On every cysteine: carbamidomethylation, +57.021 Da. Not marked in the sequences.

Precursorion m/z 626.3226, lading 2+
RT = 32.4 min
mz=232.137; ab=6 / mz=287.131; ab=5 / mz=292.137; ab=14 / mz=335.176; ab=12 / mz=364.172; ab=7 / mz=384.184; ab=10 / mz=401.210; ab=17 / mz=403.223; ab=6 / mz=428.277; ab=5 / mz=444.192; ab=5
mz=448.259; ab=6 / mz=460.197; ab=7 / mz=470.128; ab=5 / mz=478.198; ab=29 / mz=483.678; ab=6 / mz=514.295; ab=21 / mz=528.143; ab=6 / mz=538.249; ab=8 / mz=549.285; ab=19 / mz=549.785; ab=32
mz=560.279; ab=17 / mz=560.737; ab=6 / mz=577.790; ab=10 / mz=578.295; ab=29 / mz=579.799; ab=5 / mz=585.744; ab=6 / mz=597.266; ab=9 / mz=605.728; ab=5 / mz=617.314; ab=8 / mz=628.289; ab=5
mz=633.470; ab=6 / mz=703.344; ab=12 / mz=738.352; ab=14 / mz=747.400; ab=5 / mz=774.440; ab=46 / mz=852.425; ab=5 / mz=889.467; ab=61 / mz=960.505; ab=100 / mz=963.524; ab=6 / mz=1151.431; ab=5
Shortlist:
1) PGHADFILPER - 99%
Modifications: none; Molecular formula: C57H86N16O16; Precursor mass error: -8.1 ppm; Matched intensity: 60%; Cleavages seen: 7 of 10; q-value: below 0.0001; Measured neutral mass: 1250.631 Da; Termini: one end was not made by the enzyme
Marked peaks:
y2-17: 287.131
b3: 292.137
y3-17: 384.184
y3: 401.210
b5: 478.198
y4: 514.295
y9^2: 549.285
y10^2: 577.790
prec-18^2: 617.314
b7: 738.352
y6: 774.440
y7: 889.467
y8: 960.505

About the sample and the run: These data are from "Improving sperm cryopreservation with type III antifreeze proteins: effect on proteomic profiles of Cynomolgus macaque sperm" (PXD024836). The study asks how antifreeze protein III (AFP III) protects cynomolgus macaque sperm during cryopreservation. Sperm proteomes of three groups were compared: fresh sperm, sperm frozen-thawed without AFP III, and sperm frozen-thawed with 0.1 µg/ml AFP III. Recorded for this sample: organism: Macaca fascicularis; material: sperm. The proteins were cleaved with trypsin. Run on timsTOF Pro.